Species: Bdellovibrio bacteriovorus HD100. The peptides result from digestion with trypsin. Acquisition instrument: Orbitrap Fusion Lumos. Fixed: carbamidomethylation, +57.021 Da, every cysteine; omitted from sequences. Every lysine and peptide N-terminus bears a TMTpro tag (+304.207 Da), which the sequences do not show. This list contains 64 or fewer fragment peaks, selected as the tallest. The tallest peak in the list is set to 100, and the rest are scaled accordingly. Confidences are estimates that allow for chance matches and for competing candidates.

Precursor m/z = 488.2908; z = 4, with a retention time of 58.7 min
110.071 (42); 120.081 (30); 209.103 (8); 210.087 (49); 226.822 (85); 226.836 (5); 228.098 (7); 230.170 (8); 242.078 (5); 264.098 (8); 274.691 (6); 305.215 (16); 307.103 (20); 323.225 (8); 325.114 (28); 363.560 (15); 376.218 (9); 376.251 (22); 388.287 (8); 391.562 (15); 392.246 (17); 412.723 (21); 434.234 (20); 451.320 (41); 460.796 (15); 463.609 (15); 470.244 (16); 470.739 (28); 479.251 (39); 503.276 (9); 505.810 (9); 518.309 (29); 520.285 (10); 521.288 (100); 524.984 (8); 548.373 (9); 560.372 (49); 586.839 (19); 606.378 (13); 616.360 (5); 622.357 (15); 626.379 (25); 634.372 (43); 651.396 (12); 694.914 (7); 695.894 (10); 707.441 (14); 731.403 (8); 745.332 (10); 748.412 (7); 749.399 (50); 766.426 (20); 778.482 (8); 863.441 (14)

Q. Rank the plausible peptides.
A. ALAFAHDEAKLR
Posterior probability: 0.99

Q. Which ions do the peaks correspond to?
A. immonium H at 110.071, immonium F at 120.081, cleaved tag at 305.215, b1 at 376.251, y7 3+ at 391.562, y5 2+ at 460.796, y6 2+ at 518.309, b3 at 560.372, y7 2+ at 586.839, y8 2+ at 622.357, y9 2+ at 695.894, b4 at 707.441, internal DEAK at 748.412, b5 at 778.482

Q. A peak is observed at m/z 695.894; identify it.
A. The peak at m/z 695.894 comes from y9 2+, that is, the last 9 residues (FAHDEAKLR), charge 2+.

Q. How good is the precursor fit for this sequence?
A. The theoretical m/z is 488.2909, which gives an error of -0.1 ppm.